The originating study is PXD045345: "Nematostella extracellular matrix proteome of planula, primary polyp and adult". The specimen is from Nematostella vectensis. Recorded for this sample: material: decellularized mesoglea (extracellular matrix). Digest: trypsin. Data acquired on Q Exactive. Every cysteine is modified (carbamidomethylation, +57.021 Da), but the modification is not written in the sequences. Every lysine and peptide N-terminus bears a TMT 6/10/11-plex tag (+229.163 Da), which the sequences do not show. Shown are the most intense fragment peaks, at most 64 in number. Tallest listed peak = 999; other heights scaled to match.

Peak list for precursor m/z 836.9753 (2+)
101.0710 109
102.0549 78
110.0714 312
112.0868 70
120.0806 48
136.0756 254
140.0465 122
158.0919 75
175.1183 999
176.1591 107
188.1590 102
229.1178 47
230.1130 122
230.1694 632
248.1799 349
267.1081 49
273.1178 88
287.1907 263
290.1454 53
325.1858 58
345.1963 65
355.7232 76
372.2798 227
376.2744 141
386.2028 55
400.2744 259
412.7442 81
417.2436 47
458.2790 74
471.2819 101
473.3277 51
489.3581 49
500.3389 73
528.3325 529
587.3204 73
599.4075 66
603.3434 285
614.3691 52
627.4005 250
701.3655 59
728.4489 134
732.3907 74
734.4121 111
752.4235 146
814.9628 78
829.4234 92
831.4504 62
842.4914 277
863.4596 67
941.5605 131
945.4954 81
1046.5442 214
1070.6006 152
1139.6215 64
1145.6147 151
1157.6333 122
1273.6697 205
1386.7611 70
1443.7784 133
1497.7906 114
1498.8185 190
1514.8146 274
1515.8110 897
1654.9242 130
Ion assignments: y1 (175.12), y2 (290.15), y5 (603.34), y6 (732.39), y7 (831.45), y8 (945.50), y9 (1046.54), y10 (1145.61), y11 (1273.67), y12 (1386.76), b1 (287.19), b2 (400.27), b3 (528.33), b4 (627.40), b5 (728.45), b6 (842.49), b7 (941.56), b8 (1070.60), b9 (1157.63), b12 (1498.82), y1-17 (158.09), y2-17 (273.12), y3-17 (386.20), b9-18 (1139.62), a2 (372.28), a3 (500.34), a4 (599.41), int. VE (229.12), Imm-Q (101.07), Imm-E (102.05), Imm-R-17 (112.09), whole tag (230.17)
Sequence: GIQVTNVESLLDR
Match confidence: confident
PTMs: only the fixed ones | Monoisotopic mass: 1671.9358 Da | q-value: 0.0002 | Source protein: Dystroglycan (NEMVEDRAFT_v1g237734, A7REW4) | Organism: Nematostella vectensis | Neutral mass: 1671.936 Da | Residues whose order the peaks leave open: none